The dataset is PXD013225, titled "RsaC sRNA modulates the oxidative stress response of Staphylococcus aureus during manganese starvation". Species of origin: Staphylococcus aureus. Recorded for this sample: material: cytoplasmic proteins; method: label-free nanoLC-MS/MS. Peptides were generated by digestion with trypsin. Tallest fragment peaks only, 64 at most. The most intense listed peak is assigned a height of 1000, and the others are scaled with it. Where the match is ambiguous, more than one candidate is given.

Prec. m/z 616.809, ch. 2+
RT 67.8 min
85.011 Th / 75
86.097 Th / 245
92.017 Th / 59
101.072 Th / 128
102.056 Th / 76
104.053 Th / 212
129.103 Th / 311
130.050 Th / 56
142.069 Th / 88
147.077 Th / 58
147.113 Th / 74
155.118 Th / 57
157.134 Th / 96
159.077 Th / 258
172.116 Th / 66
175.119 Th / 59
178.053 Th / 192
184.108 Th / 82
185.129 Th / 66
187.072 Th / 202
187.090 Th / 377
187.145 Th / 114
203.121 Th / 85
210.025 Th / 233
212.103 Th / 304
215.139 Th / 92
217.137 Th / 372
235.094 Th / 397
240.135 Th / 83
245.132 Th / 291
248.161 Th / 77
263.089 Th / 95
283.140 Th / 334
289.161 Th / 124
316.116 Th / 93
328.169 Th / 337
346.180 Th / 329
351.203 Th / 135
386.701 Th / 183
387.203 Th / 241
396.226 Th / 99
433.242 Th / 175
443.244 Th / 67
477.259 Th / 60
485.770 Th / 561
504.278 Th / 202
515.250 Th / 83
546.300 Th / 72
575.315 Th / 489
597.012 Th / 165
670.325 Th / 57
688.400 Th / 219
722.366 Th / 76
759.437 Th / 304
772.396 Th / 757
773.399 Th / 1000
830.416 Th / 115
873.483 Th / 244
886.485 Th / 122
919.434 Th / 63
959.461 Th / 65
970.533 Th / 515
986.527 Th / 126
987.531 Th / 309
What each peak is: 147.113 y1, 248.161 y2, 433.242 y4, 504.278 y5, 575.315 y6, 688.400 y7, 759.437 y8, 873.483 y9, 970.533 y10, 485.770 y10 2+, 263.089 b2, 129.103 y1-H2O, 477.259 y10-NH3 2+, 235.094 a2, 283.140 internal-PNA, 396.226 internal-PNAL, 86.097 Imm-L/I, 101.072 Imm-Q, 104.053 Imm-M
Best hit: MMPNALAAGQTK
Match confidence: 0.99
Mods: none | Molecular formula: C51H89N15O16S2 | Calculated mass: 1231.6053 Da | Explained intensity: 37% | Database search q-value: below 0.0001 | Neutral mass: 1231.603 Da | Stretches of unproven order: G9-Q10
Probable co-eluting peptide: MLTIPEKENR (2+), giving 175.119 y1, 245.132 b2, 289.161 y2, 346.180 b3, 546.300 y4, 772.396 y6, 986.527 y8